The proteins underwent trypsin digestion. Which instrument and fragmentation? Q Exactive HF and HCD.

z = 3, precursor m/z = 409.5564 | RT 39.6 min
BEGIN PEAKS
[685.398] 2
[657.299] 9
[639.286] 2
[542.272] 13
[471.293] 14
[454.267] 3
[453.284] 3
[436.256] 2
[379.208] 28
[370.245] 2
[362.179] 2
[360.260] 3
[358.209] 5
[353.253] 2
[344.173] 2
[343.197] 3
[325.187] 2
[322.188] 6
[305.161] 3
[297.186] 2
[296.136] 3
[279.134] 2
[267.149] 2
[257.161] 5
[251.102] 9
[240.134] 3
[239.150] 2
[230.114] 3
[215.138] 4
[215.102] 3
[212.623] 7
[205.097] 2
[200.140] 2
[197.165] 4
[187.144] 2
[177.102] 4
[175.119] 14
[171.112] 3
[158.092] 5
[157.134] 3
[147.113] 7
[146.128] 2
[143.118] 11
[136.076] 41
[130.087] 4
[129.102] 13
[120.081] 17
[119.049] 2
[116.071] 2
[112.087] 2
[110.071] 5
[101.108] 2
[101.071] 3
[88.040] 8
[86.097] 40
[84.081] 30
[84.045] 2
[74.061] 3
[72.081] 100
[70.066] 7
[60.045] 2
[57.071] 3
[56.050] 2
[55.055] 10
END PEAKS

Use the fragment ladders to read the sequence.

Neutral mass 1225.647 Da (precursor m/z 409.5564, 3+).

y series, C-terminal end first, starting from the mass of water plus a proton (19.018):
y1 175.119: +156.101 = R
y2 322.188: +147.069 = F
y3 379.208: +57.020 = G
y4 542.272: +163.064 = Y
y5 657.299: +115.027 = D
What remains between the final y ion and the whole peptide (MH+)? 569.36 = a stretch of undetermined residues

b-ion series, N-terminus onward, starting at 1.007 (a proton):
b2 257.161: +256.154 = perhaps K + Q (order unknown)
b3 358.209: +101.048 = T
b4 471.293: +113.084 = L/I

Joining the ladders at b 471.293 and y 657.299: 99.07 = V

Putting the steps together: <gap 256.154>TLVDYGFR. This is not a full sequence. L = Leu or Ile.

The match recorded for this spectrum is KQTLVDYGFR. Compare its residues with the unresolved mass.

- KQ: calculated 256.154, observed 256.154
The whole peptide comes to 1225.646 Da, against 1225.647 measured.

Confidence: 99%
Assigned peaks:
| m/z | ion |
|---|---|
| 175.119 | y1 +R |
| 322.188 | y2 +F |
| 379.208 | y3 +G |
| 542.272 | y4 +Y |
| 657.299 | y5 +D |
| 257.161 | b2 +KQ |
| 358.209 | b3 +T |
| 471.293 | b4 +L |
| 343.197 | b6^2 +VD |
| 158.092 | y1-17 |
| 305.161 | y2-17 |
| 362.179 | y3-17 |
| 639.286 | y5-18 |
| 239.150 | b2-18 |
| 240.134 | b2-17 |
| 120.081 | b2-18^2 |
| 453.284 | b4-18 |
| 454.267 | b4-17 |
| 101.108 | a1 |
| 177.102 | internal-GF-28 |
| 187.144 | internal-TL-28 |
| 205.097 | internal-GF |
| 215.102 | internal-VD |
| 215.138 | internal-TL |
| 230.114 | internal-QT |
| 72.081 | immonium V |
| 74.061 | immonium T |
| 84.045 | immonium Q-17 |
| 84.081 | immonium K-17 |
| 86.097 | immonium L/I |
| 88.040 | immonium D |
| 101.071 | immonium Q |
| 112.087 | immonium R-17 |
| 136.076 | immonium Y |